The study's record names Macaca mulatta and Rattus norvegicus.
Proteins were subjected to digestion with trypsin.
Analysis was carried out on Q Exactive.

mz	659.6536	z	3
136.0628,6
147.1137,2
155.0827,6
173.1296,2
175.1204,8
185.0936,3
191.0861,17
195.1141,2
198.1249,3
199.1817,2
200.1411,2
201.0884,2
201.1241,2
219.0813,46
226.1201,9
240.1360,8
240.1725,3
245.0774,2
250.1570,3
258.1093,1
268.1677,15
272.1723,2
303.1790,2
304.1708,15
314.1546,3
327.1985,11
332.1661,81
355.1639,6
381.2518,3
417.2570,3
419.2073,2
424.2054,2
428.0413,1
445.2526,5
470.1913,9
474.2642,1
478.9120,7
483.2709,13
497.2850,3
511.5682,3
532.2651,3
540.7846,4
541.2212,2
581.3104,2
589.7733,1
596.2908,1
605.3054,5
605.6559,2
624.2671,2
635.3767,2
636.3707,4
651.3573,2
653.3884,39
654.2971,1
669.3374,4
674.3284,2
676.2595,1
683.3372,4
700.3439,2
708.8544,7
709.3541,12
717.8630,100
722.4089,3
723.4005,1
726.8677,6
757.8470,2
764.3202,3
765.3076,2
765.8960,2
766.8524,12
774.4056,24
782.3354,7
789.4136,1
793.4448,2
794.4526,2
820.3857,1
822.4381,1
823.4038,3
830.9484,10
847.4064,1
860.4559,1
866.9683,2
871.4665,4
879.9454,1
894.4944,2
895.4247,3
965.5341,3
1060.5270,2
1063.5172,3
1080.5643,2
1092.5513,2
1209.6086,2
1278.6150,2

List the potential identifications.
M[+15.9949]ALLPQEDATAS[+79.9663]PPRQR (0.85)

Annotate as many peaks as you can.
155.0827 = b2-CH4SO, 175.1204 = y1, 191.0861 = a2, 195.1141 = int(PP), 198.1249 = int(PQ-CO), 219.0813 = b2, 226.1201 = int(PQ), 245.0774 = int(ED), 258.1093 = int(QE), 268.1677 = b3-CH4SO, 303.1790 = y2, 304.1708 = a3, 314.1546 = b3-H2O, 327.1985 = y5++, 332.1661 = b3, 355.1639 = int(PQE), 381.2518 = b4-CH4SO, 417.2570 = a4, 445.2526 = b4, 470.1913 = int(PQED), 483.2709 = y9-H3PO4++, 532.2651 = y9++, 540.7846 = y10-H3PO4++, 589.7733 = y10++, 605.3054 = y11-H3PO4++, 636.3707 = y5-NH3, 653.3884 = y5, 654.2971 = y11++, 669.3374 = y12-H3PO4++, 717.8630 = y13-H3PO4++, 722.4089 = y6-H3PO4, 757.8470 = y13-H2O++, 766.8524 = y13++, 774.4056 = y14-H3PO4++, 793.4448 = y7-H3PO4, 820.3857 = y6, 823.4038 = y14++, 830.9484 = y15-H3PO4++, 879.9454 = y15++, 894.4944 = y8-H3PO4, 965.5341 = y9-H3PO4, 1063.5172 = y9, 1080.5643 = y10-H3PO4, 1209.6086 = y11-H3PO4

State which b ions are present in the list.
b2, b3 and b4.